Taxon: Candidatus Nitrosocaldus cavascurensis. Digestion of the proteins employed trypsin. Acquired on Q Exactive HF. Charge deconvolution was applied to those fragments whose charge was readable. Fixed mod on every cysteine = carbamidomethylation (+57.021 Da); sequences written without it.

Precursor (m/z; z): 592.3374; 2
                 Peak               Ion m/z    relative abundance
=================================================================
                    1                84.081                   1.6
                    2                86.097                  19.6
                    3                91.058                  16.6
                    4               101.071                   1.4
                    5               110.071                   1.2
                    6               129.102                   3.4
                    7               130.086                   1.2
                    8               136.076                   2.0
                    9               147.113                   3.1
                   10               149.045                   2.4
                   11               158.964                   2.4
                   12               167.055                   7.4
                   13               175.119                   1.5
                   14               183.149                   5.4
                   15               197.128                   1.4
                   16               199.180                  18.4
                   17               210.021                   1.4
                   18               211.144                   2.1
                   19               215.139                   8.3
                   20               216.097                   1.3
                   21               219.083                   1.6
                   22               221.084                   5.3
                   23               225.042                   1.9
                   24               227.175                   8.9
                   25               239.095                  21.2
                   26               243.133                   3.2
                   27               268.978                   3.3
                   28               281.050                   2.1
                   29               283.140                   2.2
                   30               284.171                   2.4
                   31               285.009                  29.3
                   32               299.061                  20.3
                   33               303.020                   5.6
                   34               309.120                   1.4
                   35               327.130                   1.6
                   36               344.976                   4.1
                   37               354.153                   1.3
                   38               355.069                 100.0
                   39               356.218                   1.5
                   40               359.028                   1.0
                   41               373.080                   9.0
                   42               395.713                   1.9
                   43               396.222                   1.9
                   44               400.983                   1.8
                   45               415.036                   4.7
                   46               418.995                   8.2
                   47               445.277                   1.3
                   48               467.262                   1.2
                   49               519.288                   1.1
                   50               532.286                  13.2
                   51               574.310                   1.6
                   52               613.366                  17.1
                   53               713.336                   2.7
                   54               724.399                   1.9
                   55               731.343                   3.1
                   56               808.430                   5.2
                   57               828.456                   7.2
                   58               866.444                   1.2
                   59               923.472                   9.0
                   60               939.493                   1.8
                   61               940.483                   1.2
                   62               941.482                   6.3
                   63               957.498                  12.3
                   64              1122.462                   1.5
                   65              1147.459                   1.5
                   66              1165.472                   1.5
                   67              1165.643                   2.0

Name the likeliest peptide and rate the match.
LLESQPANLAK, probability 0.99

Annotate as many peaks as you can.
84.081 [imm. K-NH3], 86.097 [imm. L/I], 101.071 [imm. Q], 129.102 [y1-H2O], 130.086 [y1-NH3], 147.113 [y1], 199.180 [a2], 227.175 [b2], 283.140 [int(PAN)], 356.218 [b3], 396.222 [int(PANL)], 445.277 [y4], 467.262 [int(PANLA)], 613.366 [y6], 724.399 [y7-NH3], 828.456 [y8], 939.493 [y9-H2O], 940.483 [y9-H2O M+1], 957.498 [y9]

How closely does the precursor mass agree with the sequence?
The mass error is -0.5 ppm, as the calculated m/z is 592.3377.

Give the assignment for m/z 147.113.
Ion: y1. m/z: 147.113. Corresponds to the last residue (K), charge 1+.

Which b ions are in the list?
b2 and b3.

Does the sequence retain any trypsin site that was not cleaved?
Zero.